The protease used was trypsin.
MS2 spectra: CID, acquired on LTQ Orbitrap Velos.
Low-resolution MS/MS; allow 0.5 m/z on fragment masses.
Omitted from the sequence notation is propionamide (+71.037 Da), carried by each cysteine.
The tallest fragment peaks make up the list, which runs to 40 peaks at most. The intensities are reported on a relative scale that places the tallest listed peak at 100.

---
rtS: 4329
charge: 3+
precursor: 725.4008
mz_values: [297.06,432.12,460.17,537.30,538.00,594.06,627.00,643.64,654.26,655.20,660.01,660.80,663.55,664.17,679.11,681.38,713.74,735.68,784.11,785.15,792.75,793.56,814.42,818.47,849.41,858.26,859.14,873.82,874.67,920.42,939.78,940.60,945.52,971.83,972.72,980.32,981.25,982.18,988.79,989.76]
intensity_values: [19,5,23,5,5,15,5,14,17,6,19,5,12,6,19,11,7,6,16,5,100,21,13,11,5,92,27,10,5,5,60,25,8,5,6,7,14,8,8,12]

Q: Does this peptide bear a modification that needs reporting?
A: Yes. To report: cyclisation to pyroglutamate on the N-terminus.

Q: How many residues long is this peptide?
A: Number of residues: 19.

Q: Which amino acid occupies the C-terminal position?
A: Lysine (K).

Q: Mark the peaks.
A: b3 297.06; a4 432.12; b4 460.17; y9++ 537.30; y10++ 594.06; y11++ 643.64; y12++ 679.11; y13++ 735.68; y14++ 792.75; b7 818.47; y15++ 858.26; y16++ 939.78; y8 945.52

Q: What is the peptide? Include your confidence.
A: (pyro)-QGQYMNLAVLKDDLTLIKK [0.99]

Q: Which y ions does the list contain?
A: y8, y9, y10, y11, y12, y13, y14, y15 and y16.

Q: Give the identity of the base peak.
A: The ion at m/z 792.75 is y14++, corresponding to the last 14 residues (NLAVLKDDLTLIKK), charge 2+.

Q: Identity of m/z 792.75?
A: m/z 792.75, ion y14++, the last 14 residues (NLAVLKDDLTLIKK), charge 2+.